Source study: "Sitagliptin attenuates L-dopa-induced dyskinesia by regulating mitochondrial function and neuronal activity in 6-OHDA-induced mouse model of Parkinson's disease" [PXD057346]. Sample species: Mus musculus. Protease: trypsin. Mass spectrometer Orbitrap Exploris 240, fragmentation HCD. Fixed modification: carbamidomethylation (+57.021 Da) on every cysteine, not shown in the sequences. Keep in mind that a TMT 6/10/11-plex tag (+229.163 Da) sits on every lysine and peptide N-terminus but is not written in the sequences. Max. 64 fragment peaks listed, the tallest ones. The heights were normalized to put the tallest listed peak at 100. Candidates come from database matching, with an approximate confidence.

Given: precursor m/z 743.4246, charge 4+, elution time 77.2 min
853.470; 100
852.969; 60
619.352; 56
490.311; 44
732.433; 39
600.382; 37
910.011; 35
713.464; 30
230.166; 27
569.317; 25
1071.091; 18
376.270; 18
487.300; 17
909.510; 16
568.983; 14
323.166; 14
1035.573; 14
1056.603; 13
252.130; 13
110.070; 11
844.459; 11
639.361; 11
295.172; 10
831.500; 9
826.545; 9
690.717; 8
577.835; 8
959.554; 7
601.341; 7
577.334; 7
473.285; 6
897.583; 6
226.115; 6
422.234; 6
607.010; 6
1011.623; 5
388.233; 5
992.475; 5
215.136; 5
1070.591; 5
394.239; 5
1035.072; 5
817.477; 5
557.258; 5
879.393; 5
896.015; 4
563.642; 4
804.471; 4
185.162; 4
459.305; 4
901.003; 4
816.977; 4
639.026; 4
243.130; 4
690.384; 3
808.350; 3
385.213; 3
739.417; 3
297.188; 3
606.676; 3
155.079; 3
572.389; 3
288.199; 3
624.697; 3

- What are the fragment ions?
  y1 at 376.270, y2 at 490.311, y3 at 619.352, y4 at 732.433, y5 at 831.500, y7 at 959.554, y8 at 1056.603, y9++ at 577.334, b2 at 388.233, b3 at 487.300, b4 at 600.382, b5 at 713.464, b6 at 826.545, b7 at 897.583, b8 at 1011.623, b14++ at 852.969, b14+++ at 568.983, b15++ at 909.510, b15+++ at 606.676, b16+++ at 639.026, b18++ at 1035.072, b18+++ at 690.384, b19++ at 1070.591, y2-NH3 at 473.285, y3-H2O at 601.341, y12-NH3++ at 739.417, y13-H2O++ at 816.977, b14-NH3++ at 844.459, b15-NH3++ at 901.003, a3 at 459.305, a4 at 572.389, internal-PG at 155.079, internal-LE-CO at 215.136, internal-PGA at 226.115, internal-LE at 243.130, internal-PPG at 252.130, internal-PPGA at 323.166, internal-DRI at 385.213, internal-PPGAV at 422.234, Imm-H at 110.070, tag ion at 230.166, b14+++ isotope at 569.317, y9++ isotope at 577.835, b15+++ isotope at 607.010, b18+++ isotope at 690.717, y13-H2O++ isotope at 817.477, b14++ isotope at 853.470

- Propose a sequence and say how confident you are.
  GTVIIIANHGDRIDIPPGAVLENK (99%)

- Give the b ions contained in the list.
  b2, b3, b4, b5, b6, b7, b8, b14, b15, b16, b18 and b19.